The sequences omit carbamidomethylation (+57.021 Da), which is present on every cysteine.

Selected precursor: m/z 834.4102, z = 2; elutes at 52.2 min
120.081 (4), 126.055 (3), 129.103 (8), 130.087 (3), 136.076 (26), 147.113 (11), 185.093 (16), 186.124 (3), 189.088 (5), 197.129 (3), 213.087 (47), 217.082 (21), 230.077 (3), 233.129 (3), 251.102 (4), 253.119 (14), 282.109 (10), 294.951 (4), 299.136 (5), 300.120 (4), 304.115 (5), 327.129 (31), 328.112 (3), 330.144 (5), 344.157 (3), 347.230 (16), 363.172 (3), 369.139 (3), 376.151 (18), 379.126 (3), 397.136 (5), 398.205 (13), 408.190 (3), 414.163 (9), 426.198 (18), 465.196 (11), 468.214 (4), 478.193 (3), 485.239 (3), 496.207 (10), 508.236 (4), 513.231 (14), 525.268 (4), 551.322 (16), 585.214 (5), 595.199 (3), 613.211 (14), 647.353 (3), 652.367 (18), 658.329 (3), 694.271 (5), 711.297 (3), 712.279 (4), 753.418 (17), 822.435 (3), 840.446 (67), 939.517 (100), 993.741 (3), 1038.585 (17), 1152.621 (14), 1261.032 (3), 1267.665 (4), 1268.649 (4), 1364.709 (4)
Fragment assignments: 147.11 [y1 +K]; 347.23 [y3 +SI]; 551.32 [y5 +GF]; 652.37 [y6 +T]; 753.42 [y7 +T]; 840.45 [y8 +S]; 939.52 [y9 +V]; 1038.59 [y10 +V]; 1152.62 [y11 +N]; 1267.67 [y12 +D]; 1364.71 [y13 +P]; 217.08 [b2 +SE]; 304.12 [b3 +S]; 129.10 [y1-H2O]; 130.09 [y1-NH3]; 822.44 [y8-H2O]; 613.21 [b6-NH3]; 711.30 [b7-H2O]; 712.28 [b7-NH3]; 189.09 [a2]; 185.09 [internal SP]; 213.09 [internal PD]; 230.08 [internal DN]; 282.11 [internal SPD-H2O]; 300.12 [internal SPD]; 327.13 [internal PDN]; 414.16 [internal SPDN]; 426.20 [internal PDNV]; 525.27 [internal PDNVV]; 120.08 [immonium F]
Top candidate: SESPDNVVSTTGFSIK (secure, 99%)
Chemical formula: C71H114N18O28
Error: +0.5 ppm
Matched intensity: 71%
Bond coverage: 12 of 15
Source protein: ADP-ribosylation factor-like protein 15 (ARL15, Q9NXU5)
Residues: 54-69
Residues the ladder does not order: S1-E2, G12-F13, S14-I15

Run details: The sample was prepared from Homo sapiens. MS2 fragmentation method: HCD.